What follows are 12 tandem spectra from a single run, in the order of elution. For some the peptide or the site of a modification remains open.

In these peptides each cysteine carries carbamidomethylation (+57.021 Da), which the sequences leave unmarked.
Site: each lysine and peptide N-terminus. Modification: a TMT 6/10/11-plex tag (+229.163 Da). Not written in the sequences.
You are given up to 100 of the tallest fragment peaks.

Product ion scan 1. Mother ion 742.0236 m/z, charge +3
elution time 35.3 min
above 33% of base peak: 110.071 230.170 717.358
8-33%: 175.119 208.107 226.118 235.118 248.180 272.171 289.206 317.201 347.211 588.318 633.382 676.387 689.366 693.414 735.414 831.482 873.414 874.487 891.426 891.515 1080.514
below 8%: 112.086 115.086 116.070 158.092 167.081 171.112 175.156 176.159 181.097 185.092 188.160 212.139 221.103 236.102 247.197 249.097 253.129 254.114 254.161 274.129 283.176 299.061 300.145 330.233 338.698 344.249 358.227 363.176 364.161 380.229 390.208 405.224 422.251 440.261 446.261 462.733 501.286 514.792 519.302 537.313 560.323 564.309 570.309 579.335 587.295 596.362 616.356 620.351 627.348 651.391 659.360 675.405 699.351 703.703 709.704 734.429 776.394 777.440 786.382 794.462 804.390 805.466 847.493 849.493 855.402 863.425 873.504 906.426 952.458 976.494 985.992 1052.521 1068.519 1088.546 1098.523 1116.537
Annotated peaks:
  175.12 y1+ +R
  272.17 y2+ +P
  596.36 y5+ +PAR
  693.41 y6+ +P
  347.21 y6++
  794.46 y7+ +T
  891.52 y8+ +P
  446.26 y8++
  514.79 y9++ +H
  627.35 y11++ +PQ
  317.20 b1+ +S
  501.29 b3+ +PS
  588.32 b4+ +S
  717.36 b5+ +E
  804.39 b6+ +S
  158.09 y1-NH3+
  254.16 y2-H2O+
  579.34 y5-NH3+
  676.39 y6-NH3+
  338.70 y6-NH3++
  777.44 y7-NH3+
  873.50 y8-H2O+
  874.49 y8-NH3+
  570.31 b4-H2O+
  699.35 b5-H2O+
  786.38 b6-H2O+
  873.41 b7-H3PO4+
  1098.52 b9-H3PO4+
  976.49 b17-H3PO4++
  289.21 a1+
  560.32 a4+
  689.37 a5+
  776.39 a6+
  167.08 internal-PS-H2O
  185.09 internal-PS
  226.12 internal-PQ
  235.12 internal-HP
  363.18 internal-PQH
  422.25 internal-PPAR
  519.30 internal-PPARP
  620.35 internal-PTPPAR
  110.07 Imm-H
  112.09 Imm-R-NH3
  230.17 intact tag
Candidate: SPSSESS[+79.9663]PQHPTPPARPR
Conf.: high
Lower-ranked matches: -
Modifications: phosphorylation on S7
Formula: C88[13C]4H148N28[15N]O33P
Precursor mass error: -6.6 ppm
Organism: Homo sapiens
Observed mass: 2223.049 Da
Residues whose order the peaks leave open: P2-S3, P8-Q9, P14-R16

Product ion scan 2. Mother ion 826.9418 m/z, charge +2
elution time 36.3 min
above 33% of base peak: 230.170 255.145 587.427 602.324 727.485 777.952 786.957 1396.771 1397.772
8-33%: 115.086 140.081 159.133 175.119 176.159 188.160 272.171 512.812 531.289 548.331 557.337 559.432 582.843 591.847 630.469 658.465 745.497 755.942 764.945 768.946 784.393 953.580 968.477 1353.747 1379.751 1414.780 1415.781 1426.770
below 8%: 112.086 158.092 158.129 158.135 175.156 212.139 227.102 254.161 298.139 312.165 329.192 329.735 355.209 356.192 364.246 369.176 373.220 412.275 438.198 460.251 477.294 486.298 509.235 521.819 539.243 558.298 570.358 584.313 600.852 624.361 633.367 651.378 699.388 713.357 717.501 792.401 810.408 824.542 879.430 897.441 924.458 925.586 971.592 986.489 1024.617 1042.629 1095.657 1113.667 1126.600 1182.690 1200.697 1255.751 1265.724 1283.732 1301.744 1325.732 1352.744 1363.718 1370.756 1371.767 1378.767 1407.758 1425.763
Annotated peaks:
  175.12 y1+ +R
  272.17 y2+ +P
  587.43 b1+ +K
  658.47 b2+ +A
  745.50 b3+ +S
  971.59 b5+ +PE
  486.30 b5++
  1042.63 b6+ +A
  521.82 b6++
  1113.67 b7+ +A
  557.34 b7++
  1200.70 b8+ +S
  600.85 b8++
  158.09 y1-NH3+
  254.16 y2-H2O+
  255.15 y2-NH3+
  355.21 y3-H3PO4+
  584.31 y6-H3PO4+
  713.36 y7-H3PO4+
  810.41 y8-H3PO4+
  897.44 y9-H3PO4+
  968.48 y10-H3PO4+
  727.49 b3-H2O+
  824.54 b4-H2O+
  953.58 b5-H2O+
  477.29 b5-H2O++
  1024.62 b6-H2O+
  512.81 b6-H2O++
  1095.66 b7-H2O+
  548.33 b7-H2O++
  1182.69 b8-H2O+
  591.85 b8-H2O++
  1283.73 b9-H3PO4+
  559.43 a1+
  630.47 a2+
  717.50 a3+
  777.95 precursor-H3PO4++
  227.10 internal-PE
  298.14 internal-PEA
  369.18 internal-PEAA
  112.09 Imm-R-NH3
  230.17 intact tag
Candidate: KASPEAAST[+79.9663]PR
Conf.: low
Lower-ranked matches: KAS[+79.9663]PEAASTPR [very low]; KASPEAAS[+79.9663]TPR [very low]
Organism: Homo sapiens
Observed mass: 1651.869 Da

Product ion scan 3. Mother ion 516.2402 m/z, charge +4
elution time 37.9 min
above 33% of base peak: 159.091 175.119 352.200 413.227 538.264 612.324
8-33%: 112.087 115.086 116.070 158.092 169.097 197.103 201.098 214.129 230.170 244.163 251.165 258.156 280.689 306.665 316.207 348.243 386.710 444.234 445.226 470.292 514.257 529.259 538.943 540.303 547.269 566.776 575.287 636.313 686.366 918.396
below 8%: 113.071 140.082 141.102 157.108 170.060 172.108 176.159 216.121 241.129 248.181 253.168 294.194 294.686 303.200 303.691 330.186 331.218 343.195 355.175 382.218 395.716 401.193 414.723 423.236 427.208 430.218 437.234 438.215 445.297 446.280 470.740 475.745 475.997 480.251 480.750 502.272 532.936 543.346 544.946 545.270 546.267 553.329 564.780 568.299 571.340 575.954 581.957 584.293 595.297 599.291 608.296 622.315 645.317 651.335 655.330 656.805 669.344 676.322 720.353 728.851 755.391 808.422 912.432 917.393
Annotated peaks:
  175.12 y1+ +R
  676.32 y5+
  445.23 y7++ +GR
  331.22 b1+ +T
  244.16 b2++ +R
  294.69 b3++ +T
  352.20 b4++ +D
  157.11 y1-H2O+
  158.09 y1-NH3+
  258.16 y2-CH4SO+
  444.23 y3-CH4SO+
  612.32 y5-CH4SO+
  413.23 y7-CH4SO++
  470.29 b2-NH3+
  571.34 b3-NH3+
  686.37 b4-NH3+
  343.20 b4-H2O++
  386.71 b5-H3PO4++
  437.23 b6-H3PO4++
  480.75 b7-H3PO4++
  538.26 b8-H3PO4++
  566.78 b9-H3PO4++
  355.18 internal-PAW
  382.22 internal-GRPA
  112.09 Imm-R-NH3
  159.09 Imm-W
  230.17 intact tag
Candidate: TRTDS[+79.9663]TSDGRPAWM[+15.9949]R
Conf.: moderate
Lower-ranked matches: TRTDST[+79.9663]SDGRPAWM[+15.9949]R [very low]; TRTDSTS[+79.9663]DGRPAWM[+15.9949]R [very low]
Organism: Homo sapiens
Observed mass: 2060.932 Da

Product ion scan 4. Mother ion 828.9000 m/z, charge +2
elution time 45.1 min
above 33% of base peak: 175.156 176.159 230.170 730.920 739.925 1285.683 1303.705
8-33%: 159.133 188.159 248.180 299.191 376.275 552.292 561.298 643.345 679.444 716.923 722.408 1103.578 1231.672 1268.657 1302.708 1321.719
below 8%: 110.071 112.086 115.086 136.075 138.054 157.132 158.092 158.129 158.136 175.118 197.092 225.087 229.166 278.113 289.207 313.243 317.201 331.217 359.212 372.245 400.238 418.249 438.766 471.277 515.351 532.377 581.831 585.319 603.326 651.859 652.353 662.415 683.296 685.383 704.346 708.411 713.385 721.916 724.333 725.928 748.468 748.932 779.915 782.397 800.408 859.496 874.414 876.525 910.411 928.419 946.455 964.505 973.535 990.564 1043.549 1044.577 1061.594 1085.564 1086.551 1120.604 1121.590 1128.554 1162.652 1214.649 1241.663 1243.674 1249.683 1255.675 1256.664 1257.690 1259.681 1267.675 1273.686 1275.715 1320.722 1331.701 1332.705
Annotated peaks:
  376.28 y1+ +K
  532.38 y2+ +R
  679.44 y3+ +F
  683.30 b4+
  515.35 y2-NH3+
  662.42 y3-NH3+
  748.47 y4-H3PO4+
  876.53 y5-H3PO4+
  438.77 y5-H3PO4++
  990.56 y6-H3PO4+
  1061.59 y7-H3PO4+
  1162.65 y8-H3PO4+
  581.83 y8-H3PO4++
  400.24 b2-H3PO4+
  471.28 b3-H3PO4+
  585.32 b4-H3PO4+
  713.39 b5-H3PO4+
  779.92 precursor-H3PO4++
  112.09 Imm-R-NH3
  230.17 intact tag
Candidate: S[+79.9663]TANQS[+79.9663]FRK
Conf.: moderate
Lower-ranked matches: ST[+79.9663]ANQS[+79.9663]FRK [very low]
Organism: Homo sapiens
Observed mass: 1655.785 Da

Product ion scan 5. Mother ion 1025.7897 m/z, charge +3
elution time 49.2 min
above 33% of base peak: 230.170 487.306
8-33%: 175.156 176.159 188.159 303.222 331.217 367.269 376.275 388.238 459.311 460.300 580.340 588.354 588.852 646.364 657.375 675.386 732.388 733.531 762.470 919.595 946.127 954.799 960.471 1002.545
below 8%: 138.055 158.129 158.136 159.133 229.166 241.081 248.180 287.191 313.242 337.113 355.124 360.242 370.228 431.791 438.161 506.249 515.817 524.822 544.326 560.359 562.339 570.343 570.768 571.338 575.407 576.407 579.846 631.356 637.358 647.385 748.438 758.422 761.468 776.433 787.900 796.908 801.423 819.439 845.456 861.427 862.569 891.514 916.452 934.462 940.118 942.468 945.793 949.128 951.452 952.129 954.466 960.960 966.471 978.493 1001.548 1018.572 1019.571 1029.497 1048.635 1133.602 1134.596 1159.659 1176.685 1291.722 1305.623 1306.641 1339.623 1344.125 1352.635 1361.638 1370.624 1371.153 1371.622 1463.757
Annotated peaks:
  376.28 y1+ +K
  733.53 y2+ +K
  367.27 y2++
  862.57 y3+ +E
  431.79 y3++
  919.60 y4+ +G
  460.30 y4++
  1048.64 y5+ +E
  524.82 y5++
  1176.69 y6+ +Q
  588.85 y6++
  1291.72 y7+ +D
  646.36 y7++
  1463.76 y9+ +GD
  732.39 y9++
  796.91 y10++ +E
  861.43 y11++ +E
  331.22 b1+ +T
  388.24 b2+ +G
  487.31 b3+ +V
  588.35 b4+ +T
  675.39 b5+ +S
  776.43 b6+ +T
  515.82 y5-H2O++
  1159.66 y6-NH3+
  579.85 y6-H2O++
  580.34 y6-NH3++
  637.36 y7-H2O++
  787.90 y10-H2O++
  370.23 b2-H2O+
  570.34 b4-H2O+
  657.38 b5-H2O+
  758.42 b6-H2O+
  845.46 b7-H3PO4+
  303.22 a1+
  360.24 a2+
  459.31 a3+
  560.36 a4+
  748.44 a6+
  544.33 internal-GEK
  230.17 intact tag
Candidate: TGVTSTS[+79.9663]DS[+79.9663]EEEGDDQEGEKK
Conf.: high
Lower-ranked matches: -
Modifications: phosphorylation on S7 and phosphorylation on S9
Formula: C110[13C]12H200N27[15N]3O57P2
Precursor mass error: +0.3 ppm
Organism: Homo sapiens
Observed mass: 3074.347 Da
Residues whose order the peaks leave open: S7-E10, G13-D14

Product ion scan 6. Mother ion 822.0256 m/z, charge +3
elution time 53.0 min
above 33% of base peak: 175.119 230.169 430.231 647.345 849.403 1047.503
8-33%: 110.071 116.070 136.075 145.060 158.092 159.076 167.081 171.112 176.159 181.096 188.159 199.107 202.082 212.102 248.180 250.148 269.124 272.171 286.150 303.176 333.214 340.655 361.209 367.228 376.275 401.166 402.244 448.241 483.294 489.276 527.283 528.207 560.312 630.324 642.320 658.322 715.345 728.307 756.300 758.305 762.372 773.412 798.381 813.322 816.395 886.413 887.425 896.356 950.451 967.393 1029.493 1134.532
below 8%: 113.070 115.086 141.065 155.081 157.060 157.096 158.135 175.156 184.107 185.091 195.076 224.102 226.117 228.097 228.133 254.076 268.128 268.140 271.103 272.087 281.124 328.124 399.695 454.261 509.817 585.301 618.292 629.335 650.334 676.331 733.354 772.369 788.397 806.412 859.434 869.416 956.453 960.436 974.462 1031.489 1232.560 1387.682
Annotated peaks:
  175.12 y1+ +R
  303.18 y2+ +Q
  402.24 y3+ +V
  489.28 y4+ +S
  560.31 y5+ +A
  647.35 y6+ +S
  762.37 y7+ +D
  849.40 y8+ +S
  950.45 y9+ +T
  1047.50 y10+ +P
  1134.53 y11+ +S
  361.21 b1+ +M
  528.21 b2+ +S[+79.9663]
  756.30 b4+ +PM
  813.32 b5+ +G
  158.09 y1-NH3+
  286.15 y2-NH3+
  629.34 y6-H2O+
  630.32 y6-NH3+
  1029.49 y10-H2O+
  430.23 b2-H3PO4+
  527.28 b3-H3PO4+
  658.32 b4-H3PO4+
  715.35 b5-H3PO4+
  816.40 b6-H3PO4+
  896.36 b6-H2O+
  887.43 b7-H3PO4+
  967.39 b7-H2O+
  974.46 b8-H3PO4+
  1031.49 b9-H3PO4+
  1232.56 b11-H3PO4+
  333.21 a1+
  728.31 a4+
  141.07 internal-GT-H2O
  145.06 internal-SG
  157.10 internal-SP-CO
  159.08 internal-GT
  167.08 internal-SP-H2O
  171.11 internal-PT-CO
  181.10 internal-PT-H2O
  185.09 internal-SP
  199.11 internal-PT
  202.08 internal-SN
  228.13 internal-VQ
  401.17 internal-PTSD
  230.17 intact tag
Candidate: MS[+79.9663]PMGTASGSNSPTSDSASVQR
Conf.: very high
Lower-ranked matches: -
Modifications: phosphorylation on S2
Formula: C91[13C]4H160N28[15N]O41PS2
Precursor mass error: -2.4 ppm
Organism: Homo sapiens
Observed mass: 2463.055 Da
Residues whose order the peaks leave open: P3-M4, T6-N11

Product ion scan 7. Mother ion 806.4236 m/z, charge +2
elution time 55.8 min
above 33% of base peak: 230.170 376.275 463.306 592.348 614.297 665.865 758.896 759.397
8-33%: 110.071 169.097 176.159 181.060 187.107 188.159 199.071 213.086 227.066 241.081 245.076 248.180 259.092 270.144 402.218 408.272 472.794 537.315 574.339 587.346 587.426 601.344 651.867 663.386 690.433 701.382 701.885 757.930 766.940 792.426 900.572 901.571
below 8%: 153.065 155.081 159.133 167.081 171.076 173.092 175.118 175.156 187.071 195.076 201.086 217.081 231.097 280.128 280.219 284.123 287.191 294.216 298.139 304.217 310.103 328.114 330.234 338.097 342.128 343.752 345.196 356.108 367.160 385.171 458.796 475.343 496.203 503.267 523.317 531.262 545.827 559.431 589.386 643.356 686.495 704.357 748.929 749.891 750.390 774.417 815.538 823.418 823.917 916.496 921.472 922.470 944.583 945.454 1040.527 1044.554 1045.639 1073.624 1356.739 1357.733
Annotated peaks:
  376.28 y1+ +K
  475.34 y2+ +V
  589.39 y3+ +N
  690.43 y4+ +T
  900.57 y6+ +PL
  287.19 b1+ +G
  402.22 b2+ +D
  531.26 b3+ +E
  614.30 b4-H3PO4+
  503.27 a3+
  230.17 intact tag
  901.57 y6+ M+1
Candidate: GDET[+79.9663]PLTNVK
Conf.: high
Lower-ranked matches: -
Modifications: phosphorylation on T4
Formula: C61[13C]8H117N14[15N]2O25P
Precursor mass error: +0.2 ppm
Organism: Homo sapiens
Observed mass: 1610.833 Da
Residues whose order the peaks leave open: P5-L6

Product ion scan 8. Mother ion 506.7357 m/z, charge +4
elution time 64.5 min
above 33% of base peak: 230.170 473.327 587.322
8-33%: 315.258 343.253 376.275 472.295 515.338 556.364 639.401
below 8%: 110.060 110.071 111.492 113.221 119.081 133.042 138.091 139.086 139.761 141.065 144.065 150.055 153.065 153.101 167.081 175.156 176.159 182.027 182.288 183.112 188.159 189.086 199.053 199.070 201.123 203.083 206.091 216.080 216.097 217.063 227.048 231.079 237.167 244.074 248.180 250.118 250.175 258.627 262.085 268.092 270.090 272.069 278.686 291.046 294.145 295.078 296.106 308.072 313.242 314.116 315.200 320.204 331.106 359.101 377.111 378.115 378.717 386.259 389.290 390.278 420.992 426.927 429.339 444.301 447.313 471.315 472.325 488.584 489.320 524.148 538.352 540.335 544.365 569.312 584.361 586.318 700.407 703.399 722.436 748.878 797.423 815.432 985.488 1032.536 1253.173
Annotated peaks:
  376.28 y1+ +K
  473.33 y2+ +P
  237.17 y2++
  343.25 b1+ +L
  472.30 b2+ +E
  587.32 b3+ +D
  700.41 b4+ +L
  815.43 b5+ +D
  556.36 y3-H3PO4+
  278.69 y3-H3PO4++
  703.40 y4-H3PO4+
  569.31 b3-H2O+
  797.42 b5-H2O+
  315.26 a1+
  444.30 a2+
  244.07 internal-TC-H2O
  262.09 internal-TC
  295.08 internal-M[+15.9949]M[+15.9949]
  308.07 internal-CM[+15.9949]
  359.10 internal-DTC-H2O
  377.11 internal-DTC
  524.15 internal-DTCM[+15.9949]
  133.04 Imm-C(cam)
  230.17 intact tag
Candidate: LEDLDTCM[+15.9949]M[+15.9949]T[+79.9663]PK
Conf.: very high
Lower-ranked matches: -
Modifications: oxidation on M8, oxidation on M9 and phosphorylation on T10
Formula: C75[13C]8H141N16[15N]2O31PS3
Precursor mass error: +0.9 ppm
Organism: Homo sapiens
Observed mass: 2022.914 Da
Residues whose order the peaks leave open: T6-T10

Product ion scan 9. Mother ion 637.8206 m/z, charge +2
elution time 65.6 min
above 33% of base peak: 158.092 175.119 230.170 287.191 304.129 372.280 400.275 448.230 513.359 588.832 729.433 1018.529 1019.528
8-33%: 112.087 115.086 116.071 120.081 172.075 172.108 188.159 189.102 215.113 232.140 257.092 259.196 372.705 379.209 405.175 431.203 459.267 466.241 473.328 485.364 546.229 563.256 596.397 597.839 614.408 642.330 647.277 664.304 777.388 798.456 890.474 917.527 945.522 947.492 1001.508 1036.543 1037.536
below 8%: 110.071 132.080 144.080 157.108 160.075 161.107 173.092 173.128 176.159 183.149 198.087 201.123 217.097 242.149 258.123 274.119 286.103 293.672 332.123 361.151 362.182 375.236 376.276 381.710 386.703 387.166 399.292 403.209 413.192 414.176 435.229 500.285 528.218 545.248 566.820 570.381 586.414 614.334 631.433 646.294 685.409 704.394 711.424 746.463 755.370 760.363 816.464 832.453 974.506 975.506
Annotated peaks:
  175.12 y1+ +R
  232.14 y2+ +G
  379.21 y3+ +F
  287.19 b1+ +G
  400.28 b2+ +I
  513.36 b3+ +I
  614.41 b4+ +T
  729.43 b5+ +D
  157.11 y1-H2O+
  158.09 y1-NH3+
  215.11 y2-NH3+
  362.18 y3-NH3+
  448.23 y4-H3PO4+
  563.26 y5-H3PO4+
  664.30 y6-H3PO4+
  777.39 y7-H3PO4+
  890.47 y8-H3PO4+
  596.40 b4-H2O+
  711.42 b5-H2O+
  798.46 b6-H3PO4+
  945.52 b7-H3PO4+
  259.20 a1+
  372.28 a2+
  485.36 a3+
  586.41 a4+
  588.83 precursor-H3PO4++
  112.09 Imm-R-NH3
  120.08 Imm-F
  230.17 intact tag
Candidate: GIITDS[+79.9663]FGR
Conf.: low
Lower-ranked matches: GILTDS[+79.9663]FGR [low]
Observed mass: 1273.627 Da

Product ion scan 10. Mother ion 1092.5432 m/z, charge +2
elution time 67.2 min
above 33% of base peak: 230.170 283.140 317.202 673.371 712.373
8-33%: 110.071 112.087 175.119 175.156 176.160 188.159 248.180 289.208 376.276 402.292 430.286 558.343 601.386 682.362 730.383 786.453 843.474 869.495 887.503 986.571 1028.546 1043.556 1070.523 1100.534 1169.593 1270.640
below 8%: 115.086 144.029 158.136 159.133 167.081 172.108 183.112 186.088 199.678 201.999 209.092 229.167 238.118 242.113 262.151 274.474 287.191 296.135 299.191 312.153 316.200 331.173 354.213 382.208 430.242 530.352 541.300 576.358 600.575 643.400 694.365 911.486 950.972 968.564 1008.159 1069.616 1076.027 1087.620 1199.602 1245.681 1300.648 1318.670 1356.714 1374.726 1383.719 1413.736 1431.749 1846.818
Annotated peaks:
  175.12 y1+ +R
  262.15 y2+ +S
  317.20 b1+ +S
  430.29 b2+ +I
  558.34 b3+ +Q
  673.37 b4+ +D
  786.45 b5+ +L
  887.50 b6+ +T
  986.57 b7+ +V
  1087.62 b8+ +T
  1245.68 b10+ +GT
  1374.73 b11+ +E
  331.17 y3-H3PO4+
  430.24 y4-H3PO4+
  712.37 y7-H3PO4+
  1100.53 y11-H3PO4+
  1199.60 y12-H3PO4+
  1300.65 y13-H3PO4+
  1413.74 y14-H3PO4+
  869.50 b6-H2O+
  968.56 b7-H2O+
  1069.62 b8-H2O+
  1356.71 b11-H2O+
  289.21 a1+
  402.29 a2+
  530.35 a3+
  1043.56 precursor-H3PO4++
  186.09 internal-GQ
  283.14 internal-PGQ
  382.21 internal-PGQV
  112.09 Imm-R-NH3
  230.17 intact tag
Candidate: SIQDLTVTGTEPGQVS[+79.9663]SR
Conf.: high
Lower-ranked matches: SIQDLTVTGTEPGQVSS[+79.9663]R [very low]
Modifications: phosphorylation on S16
Formula: C85[13C]4H152N24[15N]O36P
Precursor mass error: +2.0 ppm
Organism: Homo sapiens
Observed mass: 2183.072 Da
Residues whose order the peaks leave open: G9-T10, P12-S16

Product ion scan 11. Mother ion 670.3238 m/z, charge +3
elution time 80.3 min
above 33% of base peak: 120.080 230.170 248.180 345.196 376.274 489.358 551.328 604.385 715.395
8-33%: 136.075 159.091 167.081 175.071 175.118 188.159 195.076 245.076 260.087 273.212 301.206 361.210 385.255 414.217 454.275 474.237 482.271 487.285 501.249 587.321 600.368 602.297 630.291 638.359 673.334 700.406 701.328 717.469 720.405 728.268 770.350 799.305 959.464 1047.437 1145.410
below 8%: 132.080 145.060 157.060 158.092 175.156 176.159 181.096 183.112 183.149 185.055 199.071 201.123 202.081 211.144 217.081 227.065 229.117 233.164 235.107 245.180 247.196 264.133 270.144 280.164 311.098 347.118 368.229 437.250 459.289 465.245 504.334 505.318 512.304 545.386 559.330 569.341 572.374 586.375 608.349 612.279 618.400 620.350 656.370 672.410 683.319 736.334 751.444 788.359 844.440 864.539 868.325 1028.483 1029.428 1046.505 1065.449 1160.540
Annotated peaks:
  175.12 y1+ +R
  385.26 y3+ +PL
  736.33 y6+ +SPS[+79.9663]
  301.21 b1+ +A
  487.29 b2+ +W
  600.37 b3+ +L
  715.40 b4+ +D
  844.44 b5+ +E
  959.46 b6+ +D
  1046.51 b7+ +S
  1160.54 b8+ +N
  158.09 y1-NH3+
  368.23 y3-NH3+
  454.28 y4-H3PO4+
  551.33 y5-H3PO4+
  638.36 y6-H3PO4+
  751.44 y7-H3PO4+
  1028.48 b7-H2O+
  273.21 a1+
  459.29 a2+
  572.37 a3+
  159.09 Imm-W
  230.17 intact tag
Candidate: AWLDEDSNLSPS[+79.9663]PLR
Conf.: high
Lower-ranked matches: AWLDEDSNLS[+79.9663]PSPLR [very low]
Modifications: phosphorylation on S12
Formula: C82[13C]4H135N21[15N]O31P
Precursor mass error: -0.5 ppm
Organism: Homo sapiens
Observed mass: 2007.950 Da
Residues whose order the peaks leave open: S10-S12, P13-L14

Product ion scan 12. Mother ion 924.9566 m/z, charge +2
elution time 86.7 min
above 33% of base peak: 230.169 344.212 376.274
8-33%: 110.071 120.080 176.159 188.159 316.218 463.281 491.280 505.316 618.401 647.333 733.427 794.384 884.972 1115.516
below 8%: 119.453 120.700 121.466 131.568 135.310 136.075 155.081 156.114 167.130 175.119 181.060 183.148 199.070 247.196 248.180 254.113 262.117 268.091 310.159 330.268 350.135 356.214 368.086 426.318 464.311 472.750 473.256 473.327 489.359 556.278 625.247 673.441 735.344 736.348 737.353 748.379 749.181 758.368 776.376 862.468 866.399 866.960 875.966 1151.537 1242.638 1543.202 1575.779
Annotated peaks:
  376.27 y1+ +K
  505.32 y2+ +E
  618.40 y3+ +L
  733.43 y4+ +D
  862.47 y5+ +E
  344.21 b1+ +N
  491.28 b2+ +F
  647.33 b4-H3PO4+
  776.38 b5-H3PO4+
  316.22 a1+
  463.28 a2+
  875.97 precursor-H3PO4++
  120.08 Imm-F
  230.17 intact tag
Candidate: NFSS[+79.9663]EIEDLEK
Conf.: moderate
Lower-ranked matches: NFS[+79.9663]SEIEDLEK [very low]
Organism: Homo sapiens
Observed mass: 1847.899 Da

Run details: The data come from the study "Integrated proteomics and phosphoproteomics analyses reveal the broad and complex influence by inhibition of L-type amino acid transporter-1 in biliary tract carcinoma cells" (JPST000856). The sample material stems from Homo sapiens. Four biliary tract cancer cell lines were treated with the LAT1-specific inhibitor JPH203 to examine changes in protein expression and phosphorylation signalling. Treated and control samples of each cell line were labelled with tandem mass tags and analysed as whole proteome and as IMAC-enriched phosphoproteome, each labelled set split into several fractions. The sample: strain: KKU-100; material: biliary tract cancer cells; extract: IMAC phosphopeptide enrichment. Proteins were subjected to digestion with trypsin. The instrument was Q Exactive.